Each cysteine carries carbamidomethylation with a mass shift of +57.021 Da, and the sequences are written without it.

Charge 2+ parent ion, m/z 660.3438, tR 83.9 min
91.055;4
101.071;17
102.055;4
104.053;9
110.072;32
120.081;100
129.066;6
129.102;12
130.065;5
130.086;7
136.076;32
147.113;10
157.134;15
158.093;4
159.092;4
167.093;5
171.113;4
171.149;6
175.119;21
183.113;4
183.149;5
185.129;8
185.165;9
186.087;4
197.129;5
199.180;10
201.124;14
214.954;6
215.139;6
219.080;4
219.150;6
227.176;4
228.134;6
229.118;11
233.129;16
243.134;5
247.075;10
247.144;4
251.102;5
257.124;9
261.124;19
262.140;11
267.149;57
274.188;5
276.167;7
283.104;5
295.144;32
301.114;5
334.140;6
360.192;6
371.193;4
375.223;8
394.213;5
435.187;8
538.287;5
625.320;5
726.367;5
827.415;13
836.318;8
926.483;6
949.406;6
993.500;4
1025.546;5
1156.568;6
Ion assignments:
147.113	y1
262.140	y2
375.223	y3
538.287	y4
625.320	y5
726.367	y6
827.415	y7
926.483	y8
1025.546	y9
295.144	b2
394.213	b3
129.102	y1-H2O
130.086	y1-NH3
267.149	a2
183.113	internal-VT-H2O
201.124	internal-VT
219.150	internal-FV-CO
229.118	internal-ID
247.144	internal-FV
251.102	internal-SY
120.081	imm F
136.076	imm Y
Interpretation: FFVVTTSYIDK (probable, 90%)
Mods: none | Formula: C64H94N12O18 | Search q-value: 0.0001 | Order not shown by the fragments: none

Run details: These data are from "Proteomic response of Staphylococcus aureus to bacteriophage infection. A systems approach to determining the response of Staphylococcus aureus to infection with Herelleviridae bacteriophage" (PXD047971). Sample organism: Staphylococcus aureus. Conditions of this sample: strain: SA191REV (sequence type 239); material: cells; medium: LB. Enzymatic digestion was performed using trypsin. Acquired on Q Exactive HF.